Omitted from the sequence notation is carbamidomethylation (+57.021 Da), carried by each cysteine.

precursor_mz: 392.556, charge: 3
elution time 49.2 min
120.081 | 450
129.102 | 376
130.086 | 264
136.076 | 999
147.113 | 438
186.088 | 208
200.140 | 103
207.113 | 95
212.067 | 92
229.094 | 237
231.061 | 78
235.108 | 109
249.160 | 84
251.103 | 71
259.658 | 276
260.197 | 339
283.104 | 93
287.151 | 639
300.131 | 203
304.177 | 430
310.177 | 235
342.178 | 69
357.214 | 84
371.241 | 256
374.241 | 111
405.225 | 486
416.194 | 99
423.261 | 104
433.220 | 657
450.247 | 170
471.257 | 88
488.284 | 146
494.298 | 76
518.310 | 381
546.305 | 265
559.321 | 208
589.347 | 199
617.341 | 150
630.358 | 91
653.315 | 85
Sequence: FREIAANNLK 0.99
Modified residues: none; Theoretical neutral mass: 1174.6459 Da; Share of listed intensity explained: 69%; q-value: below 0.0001; Source protein: ATP-dependent 6-phosphofructokinase (pfkA, Q8RG98); Position in protein: 82-91; Observed mass: 1174.646 Da; Order not shown by the fragments: F1-R2
Peak identities: 433.220: b3, 287.151: b2-NH3, 405.225: a3, 120.081: immonium F, 147.113: y1, 304.177: b2, 518.310: a4, 129.102: y1-H2O, 260.197: y2, 546.305: b4, 130.086: y1-NH3, 229.094: int NN, 186.088: int AN, 559.321: y5, 300.131: int ANN, 589.347: a5, 617.341: b5, 488.284: y4, 374.241: y3, 416.194: b3-NH3, 630.358: y6, 471.257: y4-NH3, 357.214: y3-NH3, 342.178: int NNL

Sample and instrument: The specimen is from Fusobacterium nucleatum subsp. nucleatum ATCC 23726. Protease: trypsin. The fragmentation method was HCD, and the measurements were made on Orbitrap Fusion.